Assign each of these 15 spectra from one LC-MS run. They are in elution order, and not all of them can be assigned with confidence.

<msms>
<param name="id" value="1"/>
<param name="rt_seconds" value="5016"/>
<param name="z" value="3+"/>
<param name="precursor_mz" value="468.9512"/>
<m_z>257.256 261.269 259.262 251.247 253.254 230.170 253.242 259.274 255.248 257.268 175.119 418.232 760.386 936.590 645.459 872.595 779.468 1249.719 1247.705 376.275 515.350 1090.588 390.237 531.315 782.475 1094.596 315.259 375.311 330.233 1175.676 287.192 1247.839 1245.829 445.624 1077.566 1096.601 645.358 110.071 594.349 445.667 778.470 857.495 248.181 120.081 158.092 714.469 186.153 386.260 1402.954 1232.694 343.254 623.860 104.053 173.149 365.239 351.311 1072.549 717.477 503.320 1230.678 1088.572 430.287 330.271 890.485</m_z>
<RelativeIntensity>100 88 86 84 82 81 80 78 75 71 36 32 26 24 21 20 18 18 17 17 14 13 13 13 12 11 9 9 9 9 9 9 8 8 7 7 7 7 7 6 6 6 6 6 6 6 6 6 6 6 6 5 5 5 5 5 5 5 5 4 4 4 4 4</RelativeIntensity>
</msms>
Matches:
1. (+229.16)-GMINDLK(+229.16)R: 90%
Error: -0.5 ppm
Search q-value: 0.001
Organism: Mytilus galloprovincialis
Annotated peaks:
ion	m/z
intact tag	230.170
y1	175.119
b2	418.232
b5	760.386
y3	645.459
y2-17	515.350
a2	390.237
b3	531.315
b1	287.192
b4	645.358
y5-17	857.495
y1-17	158.092
immonium M	104.053
a3	503.320

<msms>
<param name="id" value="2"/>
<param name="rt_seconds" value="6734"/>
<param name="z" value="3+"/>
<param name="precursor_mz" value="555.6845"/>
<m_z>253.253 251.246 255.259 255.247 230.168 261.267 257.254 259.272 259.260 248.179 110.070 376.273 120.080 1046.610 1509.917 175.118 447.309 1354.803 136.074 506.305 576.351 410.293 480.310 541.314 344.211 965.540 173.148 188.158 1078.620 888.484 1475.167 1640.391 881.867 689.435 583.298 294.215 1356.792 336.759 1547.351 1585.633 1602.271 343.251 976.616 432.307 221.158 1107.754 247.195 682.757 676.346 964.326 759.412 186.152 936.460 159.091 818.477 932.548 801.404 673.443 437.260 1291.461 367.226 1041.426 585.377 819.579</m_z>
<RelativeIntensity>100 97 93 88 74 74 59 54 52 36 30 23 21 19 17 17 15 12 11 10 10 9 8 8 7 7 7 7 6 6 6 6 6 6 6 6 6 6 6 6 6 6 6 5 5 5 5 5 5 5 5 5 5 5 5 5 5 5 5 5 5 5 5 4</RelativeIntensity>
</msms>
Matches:
1. (+229.16)-K(+229.16)IFELEAK(+229.16): 90%
Error: -9.9 ppm
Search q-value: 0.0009
Annotated peaks:
ion	m/z
intact tag	230.168
y1	376.273
immonium F	120.080
y2	447.309
y3	576.351
y6	965.540
y7	1078.620
y4	689.435
b1^2+	294.215
b4	976.616
y5	818.477
a3	819.579

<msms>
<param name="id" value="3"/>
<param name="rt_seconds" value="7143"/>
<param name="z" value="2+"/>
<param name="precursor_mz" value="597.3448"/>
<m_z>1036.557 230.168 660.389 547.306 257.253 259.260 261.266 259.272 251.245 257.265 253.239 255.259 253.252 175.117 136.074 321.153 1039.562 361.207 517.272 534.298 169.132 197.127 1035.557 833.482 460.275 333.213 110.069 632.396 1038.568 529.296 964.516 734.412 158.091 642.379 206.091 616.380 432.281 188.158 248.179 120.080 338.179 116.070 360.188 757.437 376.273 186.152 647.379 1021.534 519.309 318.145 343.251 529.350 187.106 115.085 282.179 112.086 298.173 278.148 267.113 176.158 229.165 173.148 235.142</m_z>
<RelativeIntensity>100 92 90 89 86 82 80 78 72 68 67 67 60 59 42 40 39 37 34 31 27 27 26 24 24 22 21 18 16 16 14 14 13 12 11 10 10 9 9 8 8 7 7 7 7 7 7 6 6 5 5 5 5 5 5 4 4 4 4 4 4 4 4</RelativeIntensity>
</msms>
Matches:
1. (+229.16)-MVSLPVYR: 99%
Error: -7.6 ppm
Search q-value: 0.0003
Organism: Mytilus galloprovincialis
Annotated peaks:
ion	m/z
intact tag	230.168
b4	660.389
b3	547.306
y1	175.117
immonium Y	136.074
y2-17	321.153
b1	361.207
y4-17	517.272
y4	534.298
y7	833.482
b2	460.275
a1	333.213
a4	632.396
b3-18	529.296
y6	734.412
y1-17	158.091
b4-18	642.379
a2	432.281
y2	338.179
PVY internal	360.188
b5	757.437
y5	647.379
a3	519.309
immonium R-17	112.086
SLP internal	298.173

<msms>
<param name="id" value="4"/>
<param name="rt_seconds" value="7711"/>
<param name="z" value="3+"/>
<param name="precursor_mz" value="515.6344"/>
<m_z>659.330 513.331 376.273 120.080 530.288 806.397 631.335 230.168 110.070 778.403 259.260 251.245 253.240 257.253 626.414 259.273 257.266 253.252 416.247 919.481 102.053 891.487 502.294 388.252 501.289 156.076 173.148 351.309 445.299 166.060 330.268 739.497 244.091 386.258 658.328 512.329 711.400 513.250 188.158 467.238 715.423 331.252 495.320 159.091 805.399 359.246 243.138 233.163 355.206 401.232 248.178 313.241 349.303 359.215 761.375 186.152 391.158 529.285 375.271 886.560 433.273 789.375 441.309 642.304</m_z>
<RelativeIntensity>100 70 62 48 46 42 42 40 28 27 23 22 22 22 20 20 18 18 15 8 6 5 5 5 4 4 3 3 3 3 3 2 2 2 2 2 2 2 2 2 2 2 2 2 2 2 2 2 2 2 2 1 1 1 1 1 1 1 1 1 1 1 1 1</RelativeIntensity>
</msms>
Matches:
1. (+229.16)-WNEFILHK(+229.16): 99%
Error: -6.7 ppm
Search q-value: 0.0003
Organism: Mytilus galloprovincialis
Annotated peaks:
ion	m/z
b3	659.330
y2	513.331
y1	376.273
immonium F	120.080
b2	530.288
b4	806.397
a3	631.335
intact tag	230.168
immonium H	110.070
a4	778.403
y3	626.414
b1	416.247
b5	919.481
immonium E	102.053
a5	891.487
a2	502.294
a1	388.252
y4	739.497
NE internal	244.091
y2-18	495.320
immonium W	159.091
y1-17	359.246
NEF internal	391.158
y5	886.560
b4-17	789.375
b3-17	642.304

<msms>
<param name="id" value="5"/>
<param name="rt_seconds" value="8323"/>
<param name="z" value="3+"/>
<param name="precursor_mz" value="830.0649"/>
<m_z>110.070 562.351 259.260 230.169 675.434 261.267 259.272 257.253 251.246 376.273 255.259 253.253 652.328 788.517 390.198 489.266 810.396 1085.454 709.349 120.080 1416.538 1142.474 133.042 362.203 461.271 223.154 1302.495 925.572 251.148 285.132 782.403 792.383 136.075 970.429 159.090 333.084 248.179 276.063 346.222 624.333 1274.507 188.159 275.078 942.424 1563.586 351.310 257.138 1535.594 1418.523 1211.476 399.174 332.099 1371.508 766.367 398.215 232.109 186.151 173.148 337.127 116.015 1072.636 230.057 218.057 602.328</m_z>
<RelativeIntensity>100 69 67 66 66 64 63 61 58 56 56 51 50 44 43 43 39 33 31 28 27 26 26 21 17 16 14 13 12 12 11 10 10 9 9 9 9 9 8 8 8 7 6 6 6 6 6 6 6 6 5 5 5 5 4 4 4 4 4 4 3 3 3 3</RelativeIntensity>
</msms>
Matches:
1. (+229.16)-C(+57.02)VYGTC(+57.02)DGC(+57.02)NFHLLWK(+229.16): 99%
Error: -7.0 ppm
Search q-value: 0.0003
Organism: Mytilus galloprovincialis
Annotated peaks:
ion	m/z
immonium H	110.070
y2	562.351
intact tag	230.169
y3	675.434
y1	376.273
b3	652.328
y4	788.517
b1	390.198
b2	489.266
b5	810.396
b7	1085.454
b4	709.349
immonium F	120.080
b10	1416.538
b8	1142.474
immonium C(cam)	133.042
a1	362.203
a2	461.271
HL-28 internal	223.154
b9	1302.495
y5	925.572
HL internal	251.148
FH internal	285.132
a5	782.403
b5-18	792.383
immonium Y	136.075
b6	970.429
immonium W	159.090
C(+57.02)DG internal	333.084
C(+57.02)D internal	276.063
a3	624.333
a9	1274.507
C(+57.02)N internal	275.078
a6	942.424
FH-28 internal	257.138
NFH internal	399.174
GC(+57.02)N internal	332.099
FHL internal	398.215
y6	1072.636
GC(+57.02) internal	218.057

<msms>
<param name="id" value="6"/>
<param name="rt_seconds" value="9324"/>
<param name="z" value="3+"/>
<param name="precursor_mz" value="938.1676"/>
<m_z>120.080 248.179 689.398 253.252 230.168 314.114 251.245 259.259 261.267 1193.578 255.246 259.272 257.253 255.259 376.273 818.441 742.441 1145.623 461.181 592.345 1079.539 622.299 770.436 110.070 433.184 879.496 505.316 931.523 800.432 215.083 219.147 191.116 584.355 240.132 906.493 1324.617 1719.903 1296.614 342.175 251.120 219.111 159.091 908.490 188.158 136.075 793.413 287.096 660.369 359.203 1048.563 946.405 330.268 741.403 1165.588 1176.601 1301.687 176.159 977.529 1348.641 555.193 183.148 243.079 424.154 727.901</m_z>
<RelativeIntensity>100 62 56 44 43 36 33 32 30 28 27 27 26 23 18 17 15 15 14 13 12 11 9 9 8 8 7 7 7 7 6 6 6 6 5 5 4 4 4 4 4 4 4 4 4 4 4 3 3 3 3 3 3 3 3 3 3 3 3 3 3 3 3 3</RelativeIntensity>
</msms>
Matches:
1. (+229.16)-YNDK(+229.16)PIEYWPAALYTAVPSR: 90%
Error: -6.8 ppm
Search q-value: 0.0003
Organism: Mytilus galloprovincialis
Annotated peaks:
ion	m/z
intact tag	230.168
y11	1145.623
b3	622.299
y8	906.493
y15-17	1719.903
y3-17	342.175
immonium W	159.091
y16-18^2+	908.490
immonium Y	136.075
y7	793.413
y3	359.203
y10	1048.563
b8^2+	741.403
b7-17	1301.687
y9	977.529

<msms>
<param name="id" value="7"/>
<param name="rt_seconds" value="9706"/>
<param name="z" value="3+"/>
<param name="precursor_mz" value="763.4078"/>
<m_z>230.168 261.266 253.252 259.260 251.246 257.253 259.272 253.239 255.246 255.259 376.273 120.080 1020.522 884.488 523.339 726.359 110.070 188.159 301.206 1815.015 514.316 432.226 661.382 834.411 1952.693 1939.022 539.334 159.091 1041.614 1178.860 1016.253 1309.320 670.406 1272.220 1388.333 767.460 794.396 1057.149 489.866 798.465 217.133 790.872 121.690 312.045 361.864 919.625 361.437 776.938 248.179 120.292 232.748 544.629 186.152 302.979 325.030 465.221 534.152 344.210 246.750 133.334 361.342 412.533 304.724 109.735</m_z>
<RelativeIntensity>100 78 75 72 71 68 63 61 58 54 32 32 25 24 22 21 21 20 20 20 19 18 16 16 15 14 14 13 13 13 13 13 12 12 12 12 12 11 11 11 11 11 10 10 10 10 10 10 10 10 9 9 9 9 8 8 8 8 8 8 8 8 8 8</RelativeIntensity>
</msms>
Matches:
1. (+229.16)-NLGFTSNGLTAESPFFK(+229.16): 90%
Error: -10.4 ppm
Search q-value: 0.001
Annotated peaks:
ion	m/z
intact tag	230.168
y1	376.273
immonium F	120.080
b8	1020.522
y2	523.339
b3	514.316
b4	661.382
y3	670.406
y4	767.460
b1	344.210

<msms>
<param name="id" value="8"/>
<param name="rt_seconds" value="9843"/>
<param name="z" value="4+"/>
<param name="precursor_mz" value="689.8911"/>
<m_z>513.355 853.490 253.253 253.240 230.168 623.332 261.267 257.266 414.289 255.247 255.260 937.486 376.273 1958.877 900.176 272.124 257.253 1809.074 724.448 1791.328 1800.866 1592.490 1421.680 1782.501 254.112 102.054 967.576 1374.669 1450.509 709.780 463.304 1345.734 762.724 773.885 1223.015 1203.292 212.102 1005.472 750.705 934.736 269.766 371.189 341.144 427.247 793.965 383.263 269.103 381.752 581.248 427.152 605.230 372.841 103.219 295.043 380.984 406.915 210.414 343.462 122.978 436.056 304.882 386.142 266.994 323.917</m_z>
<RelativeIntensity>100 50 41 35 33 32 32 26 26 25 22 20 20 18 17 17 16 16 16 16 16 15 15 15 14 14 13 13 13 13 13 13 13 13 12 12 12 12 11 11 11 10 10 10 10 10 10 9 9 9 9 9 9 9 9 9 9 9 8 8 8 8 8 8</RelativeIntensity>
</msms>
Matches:
1. (+229.16)-LAVPNEIIVAPSSVSLTNVC(+57.02)SK(+229.16): 90%
Error: -7.5 ppm
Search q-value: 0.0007
Organism: Mytilus galloprovincialis
Annotated peaks:
ion	m/z
b3	513.355
b6	853.490
intact tag	230.168
y3	623.332
b2	414.289
y6	937.486
y1	376.273
PSS internal	272.124
b5	724.448
PSS-18 internal	254.112
immonium E	102.054
y2	463.304
PSSV internal	371.189
PNE internal	341.144

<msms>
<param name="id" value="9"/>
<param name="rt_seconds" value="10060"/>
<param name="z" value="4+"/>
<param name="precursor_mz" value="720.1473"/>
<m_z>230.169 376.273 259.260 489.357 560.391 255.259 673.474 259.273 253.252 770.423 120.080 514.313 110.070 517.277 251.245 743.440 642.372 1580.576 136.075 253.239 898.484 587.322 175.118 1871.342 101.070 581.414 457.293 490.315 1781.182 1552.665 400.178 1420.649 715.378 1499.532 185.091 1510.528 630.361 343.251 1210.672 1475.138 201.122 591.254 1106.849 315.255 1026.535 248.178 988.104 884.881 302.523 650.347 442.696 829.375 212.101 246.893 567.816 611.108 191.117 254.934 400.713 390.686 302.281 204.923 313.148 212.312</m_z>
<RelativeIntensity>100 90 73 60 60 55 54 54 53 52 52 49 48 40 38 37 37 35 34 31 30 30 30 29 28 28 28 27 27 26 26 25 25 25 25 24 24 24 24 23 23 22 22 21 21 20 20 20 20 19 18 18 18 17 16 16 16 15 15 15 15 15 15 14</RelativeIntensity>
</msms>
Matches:
1. (+229.16)-IGNQQQQLAFGYDPNTSLLAIK(+229.16): 99%
Error: -7.0 ppm
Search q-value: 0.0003
Organism: Mytilus galloprovincialis
Annotated peaks:
ion	m/z
intact tag	230.169
y1	376.273
y2	489.357
y3	560.391
y4	673.474
b5	770.423
immonium F	120.080
b3	514.313
b4	642.372
immonium Y	136.075
b6	898.484
immonium Q	101.070
PNTS internal	400.178
b1	343.251
b9	1210.672
a1	315.255
b7	1026.535
PNT internal	313.148

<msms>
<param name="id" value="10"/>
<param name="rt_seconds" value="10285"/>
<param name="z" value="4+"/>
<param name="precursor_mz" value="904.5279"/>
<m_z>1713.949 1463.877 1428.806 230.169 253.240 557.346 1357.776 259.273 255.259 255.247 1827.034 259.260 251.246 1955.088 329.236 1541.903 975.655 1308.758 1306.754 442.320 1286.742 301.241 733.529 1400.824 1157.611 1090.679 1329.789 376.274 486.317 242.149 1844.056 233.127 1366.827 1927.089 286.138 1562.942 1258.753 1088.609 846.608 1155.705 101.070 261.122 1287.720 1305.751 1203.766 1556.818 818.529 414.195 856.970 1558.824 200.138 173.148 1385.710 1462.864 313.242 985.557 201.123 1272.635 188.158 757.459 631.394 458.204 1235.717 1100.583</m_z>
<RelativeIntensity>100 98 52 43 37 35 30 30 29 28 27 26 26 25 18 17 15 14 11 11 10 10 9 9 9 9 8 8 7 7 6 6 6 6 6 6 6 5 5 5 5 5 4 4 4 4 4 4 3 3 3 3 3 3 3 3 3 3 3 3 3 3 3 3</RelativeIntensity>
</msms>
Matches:
1. (+229.16)-VINGK(+229.16)PSMAAIGDLQVVPYLDELK(+229.16)K(+229.16): 90%
Error: -12.9 ppm
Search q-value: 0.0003
Annotated peaks:
ion	m/z
y8	1463.877
intact tag	230.169
b1	329.236
y4	975.655
b2	442.320
a1	301.241
y2	733.529
y5	1090.679
y1	376.274
AIG internal	242.149
y7	1366.827
IGD internal	286.138
y9	1562.942
y3	846.608
immonium Q	101.070
y6	1203.766
GDLQ internal	414.195
PSMAA internal	458.204

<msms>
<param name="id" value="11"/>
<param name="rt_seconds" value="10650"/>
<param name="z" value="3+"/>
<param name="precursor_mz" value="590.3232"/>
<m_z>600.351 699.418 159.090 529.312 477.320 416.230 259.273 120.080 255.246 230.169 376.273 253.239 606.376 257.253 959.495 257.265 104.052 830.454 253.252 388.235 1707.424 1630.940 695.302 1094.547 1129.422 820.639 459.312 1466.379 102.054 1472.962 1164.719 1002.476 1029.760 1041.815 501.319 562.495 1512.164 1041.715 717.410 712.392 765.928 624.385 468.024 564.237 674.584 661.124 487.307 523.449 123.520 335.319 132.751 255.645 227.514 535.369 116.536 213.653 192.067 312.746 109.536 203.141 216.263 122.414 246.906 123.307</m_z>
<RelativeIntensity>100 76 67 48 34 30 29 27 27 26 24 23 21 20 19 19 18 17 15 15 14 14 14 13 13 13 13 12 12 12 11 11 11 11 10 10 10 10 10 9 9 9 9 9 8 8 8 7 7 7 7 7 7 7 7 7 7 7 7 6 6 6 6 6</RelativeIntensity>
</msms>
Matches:
1. (+229.16)-GEIAVMEWFTK(+229.16): 99%
Error: -8.9 ppm
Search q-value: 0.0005
Organism: Mytilus galloprovincialis
Annotated peaks:
ion	m/z
b4	600.351
b5	699.418
immonium W	159.090
b3	529.312
y2	477.320
b2	416.230
immonium F	120.080
intact tag	230.169
y1	376.273
y3-18	606.376
b7	959.495
immonium M	104.052
b6	830.454
a2	388.235
y2-18	459.312
immonium E	102.054
a3	501.319
y3	624.385
EWFT internal	564.237

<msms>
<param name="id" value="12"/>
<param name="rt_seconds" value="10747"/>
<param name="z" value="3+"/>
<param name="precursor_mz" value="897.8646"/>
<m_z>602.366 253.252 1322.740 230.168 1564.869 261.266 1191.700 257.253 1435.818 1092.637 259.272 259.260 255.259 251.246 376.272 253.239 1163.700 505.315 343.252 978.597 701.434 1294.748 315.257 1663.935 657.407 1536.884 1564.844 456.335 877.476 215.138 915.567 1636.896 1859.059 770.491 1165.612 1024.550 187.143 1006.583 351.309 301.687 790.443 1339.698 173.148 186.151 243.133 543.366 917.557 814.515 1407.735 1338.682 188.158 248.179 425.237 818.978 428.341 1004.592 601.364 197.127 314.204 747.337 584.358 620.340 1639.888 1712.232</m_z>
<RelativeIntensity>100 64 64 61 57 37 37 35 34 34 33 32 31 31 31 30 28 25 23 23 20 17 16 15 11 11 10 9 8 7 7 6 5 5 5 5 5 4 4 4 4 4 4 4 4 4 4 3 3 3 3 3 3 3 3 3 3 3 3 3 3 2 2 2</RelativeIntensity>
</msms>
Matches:
1. (+229.16)-LYK(+229.16)DNVMIEVLTIVPEK(+229.16): 99%
Error: -6.7 ppm
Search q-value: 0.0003
Organism: Mytilus galloprovincialis
Annotated peaks:
ion	m/z
y3	602.366
b7	1322.740
intact tag	230.168
b9	1564.869
b6	1191.700
b8	1435.818
b5	1092.637
y1	376.272
y2	505.315
b1	343.252
b4	978.597
y4	701.434
a7	1294.748
a1	315.257
b10	1663.935
a9	1536.884
LT internal	215.138
y6	915.567
LT-28 internal	187.143
y3^2+	301.687
IE internal	243.133
y5	814.515
VP internal	197.127
VLT internal	314.204
y3-18	584.358
Likely co-fragmented peptide: (+229.16)-LLSNLFSGLDEK(+229.16) [z=2] - b2 456.335, b3 543.366, y3 620.340, b4 657.407, b5 770.491, y5 790.443, y6 877.476, b6 917.557, b7 1004.592, y7 1024.550

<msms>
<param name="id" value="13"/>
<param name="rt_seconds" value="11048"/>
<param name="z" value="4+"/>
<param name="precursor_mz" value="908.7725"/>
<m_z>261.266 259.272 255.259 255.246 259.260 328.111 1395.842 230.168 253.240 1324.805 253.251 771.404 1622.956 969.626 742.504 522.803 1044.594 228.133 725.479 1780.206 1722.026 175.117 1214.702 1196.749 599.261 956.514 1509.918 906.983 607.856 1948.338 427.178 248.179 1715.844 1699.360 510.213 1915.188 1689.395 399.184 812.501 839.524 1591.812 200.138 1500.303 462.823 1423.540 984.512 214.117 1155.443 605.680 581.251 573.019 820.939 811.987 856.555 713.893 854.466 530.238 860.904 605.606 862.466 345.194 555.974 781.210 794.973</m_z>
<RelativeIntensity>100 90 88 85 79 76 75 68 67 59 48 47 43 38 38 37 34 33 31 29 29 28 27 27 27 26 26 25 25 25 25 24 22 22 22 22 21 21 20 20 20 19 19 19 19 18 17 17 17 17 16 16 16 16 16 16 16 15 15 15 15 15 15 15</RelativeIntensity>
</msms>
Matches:
1. (+229.16)-DINK(+229.16)NGIPDDVTAVVNLAGANILNPLK(+229.16)R: 90%
Error: -11.6 ppm
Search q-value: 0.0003
Annotated peaks:
ion	m/z
PDD internal	328.111
y11	1395.842
intact tag	230.168
y10	1324.805
y13	1622.956
y6	969.626
y4	742.504
y4-17	725.479
y14	1722.026
y1	175.117
y8	1196.749
PDDVTA internal	599.261
PDDV internal	427.178
y5-17	839.524
y13^2+	811.987
b1	345.194

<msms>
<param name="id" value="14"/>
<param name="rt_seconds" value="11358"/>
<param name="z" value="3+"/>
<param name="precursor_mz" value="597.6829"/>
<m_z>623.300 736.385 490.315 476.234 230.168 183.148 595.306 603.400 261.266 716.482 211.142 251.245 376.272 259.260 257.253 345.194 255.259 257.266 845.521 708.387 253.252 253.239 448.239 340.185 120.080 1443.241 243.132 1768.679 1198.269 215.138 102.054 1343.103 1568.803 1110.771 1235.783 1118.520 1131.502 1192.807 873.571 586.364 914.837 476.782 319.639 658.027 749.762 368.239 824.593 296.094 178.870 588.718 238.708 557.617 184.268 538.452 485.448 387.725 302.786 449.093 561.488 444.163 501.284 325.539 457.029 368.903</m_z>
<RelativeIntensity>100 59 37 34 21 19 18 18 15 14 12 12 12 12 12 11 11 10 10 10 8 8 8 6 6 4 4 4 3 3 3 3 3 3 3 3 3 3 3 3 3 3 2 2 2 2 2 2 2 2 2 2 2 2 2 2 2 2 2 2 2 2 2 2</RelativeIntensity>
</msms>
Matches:
1. (+229.16)-DMFIPIELLNK(+229.16): 99%
Error: -8.3 ppm
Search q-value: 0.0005
Organism: Mytilus galloprovincialis
Annotated peaks:
ion	m/z
b3	623.300
b4	736.385
y2	490.315
b2	476.234
intact tag	230.168
IP-28 internal	183.148
a3	595.306
y3	603.400
y4	716.482
IP internal	211.142
y1	376.272
b1	345.194
y5	845.521
a4	708.387
a2	448.239
PIE internal	340.185
immonium F	120.080
IE internal	243.132
IE-28 internal	215.138
immonium E	102.054

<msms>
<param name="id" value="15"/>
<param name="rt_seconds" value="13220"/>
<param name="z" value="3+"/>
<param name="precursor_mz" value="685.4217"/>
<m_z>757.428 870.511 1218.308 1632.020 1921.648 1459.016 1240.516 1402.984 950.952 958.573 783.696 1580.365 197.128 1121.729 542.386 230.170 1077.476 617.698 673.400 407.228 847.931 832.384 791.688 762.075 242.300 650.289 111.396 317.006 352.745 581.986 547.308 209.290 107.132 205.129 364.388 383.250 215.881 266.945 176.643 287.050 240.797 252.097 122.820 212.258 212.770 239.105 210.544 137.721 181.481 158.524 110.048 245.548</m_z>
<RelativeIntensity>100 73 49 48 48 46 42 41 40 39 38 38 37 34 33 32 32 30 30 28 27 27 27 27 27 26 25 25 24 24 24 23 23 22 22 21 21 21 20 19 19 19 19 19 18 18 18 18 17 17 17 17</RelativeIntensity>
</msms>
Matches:
1. (+229.16)-EDVLAIILPVLGDTK(+229.16): 60%
Annotated peaks:
ion	m/z
b5	757.428
b6	870.511
y7	958.573
intact tag	230.170

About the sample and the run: The sample material stems from Mytilus galloprovincialis. The sample: material: oocytes; multiplexed conditions: seawater control, DMSO 1.5 M, ethylene glycol 1.5 M, each cryoprotectant with flash freezing or monitored slow freezing; fraction: 7. Enzyme: trypsin. Data acquired on LTQ Orbitrap Elite.